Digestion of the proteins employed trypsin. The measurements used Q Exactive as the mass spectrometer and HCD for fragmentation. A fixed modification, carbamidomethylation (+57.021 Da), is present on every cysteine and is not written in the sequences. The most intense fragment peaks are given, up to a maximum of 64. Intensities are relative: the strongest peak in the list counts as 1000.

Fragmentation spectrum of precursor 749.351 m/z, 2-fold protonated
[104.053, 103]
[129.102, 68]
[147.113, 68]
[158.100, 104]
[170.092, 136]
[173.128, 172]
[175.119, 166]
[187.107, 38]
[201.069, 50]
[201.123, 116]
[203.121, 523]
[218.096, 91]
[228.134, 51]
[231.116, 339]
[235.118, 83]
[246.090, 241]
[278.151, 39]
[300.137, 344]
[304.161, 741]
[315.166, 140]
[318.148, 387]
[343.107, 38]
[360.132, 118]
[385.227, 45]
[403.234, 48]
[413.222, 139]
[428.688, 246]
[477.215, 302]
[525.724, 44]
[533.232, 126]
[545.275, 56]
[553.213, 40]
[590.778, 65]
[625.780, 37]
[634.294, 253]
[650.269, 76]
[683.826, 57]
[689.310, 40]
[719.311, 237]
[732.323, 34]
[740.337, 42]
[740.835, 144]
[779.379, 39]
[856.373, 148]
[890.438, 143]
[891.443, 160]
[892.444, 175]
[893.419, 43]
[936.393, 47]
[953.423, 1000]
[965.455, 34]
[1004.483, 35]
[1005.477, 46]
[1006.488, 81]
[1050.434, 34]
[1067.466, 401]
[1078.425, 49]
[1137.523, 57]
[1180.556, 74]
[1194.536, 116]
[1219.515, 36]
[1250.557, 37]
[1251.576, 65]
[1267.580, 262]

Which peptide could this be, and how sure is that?
MVSINPHWNDER
How sure: high, 99%

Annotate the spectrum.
{"953.423": "y7", "304.161": "y2", "203.121": "a2", "1067.466": "y8", "318.148": "b3", "300.137": "b3-H2O", "231.116": "b2", "477.215": "y7²⁺", "1267.580": "y10", "634.294": "y10²⁺", "428.688": "y6²⁺", "719.311": "y5", "173.128": "int SI-CO", "175.119": "y1", "856.373": "y6", "740.835": "p-NH3²⁺", "315.166": "int SIN", "413.222": "b4-H2O", "533.232": "y4", "1194.536": "b10", "201.123": "int SI", "104.053": "imm M", "235.118": "int PH", "650.269": "int PHWND", "1180.556": "y9", "590.778": "y9²⁺", "683.826": "y11²⁺", "545.275": "b5", "228.134": "int IN", "936.393": "y7-NH3", "525.724": "y8-NH3²⁺", "740.337": "p-H2O²⁺", "553.213": "int HWND", "779.379": "b7", "187.107": "int VS", "625.780": "y10-NH3²⁺", "1250.557": "y10-NH3", "1050.434": "y8-NH3"}

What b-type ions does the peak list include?
b2, b3, b5, b7 and b10.

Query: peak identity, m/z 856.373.
Ion y6 is the peak at m/z 856.373: the last 6 residues (HWNDER), charge 1+.

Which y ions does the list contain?
y1, y2, y4, y5, y6, y7, y8, y9, y10 and y11.

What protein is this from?
Peroxidase (PSYICH_LOCUS11006, A0A9P0GCZ4), residues 281 to 292.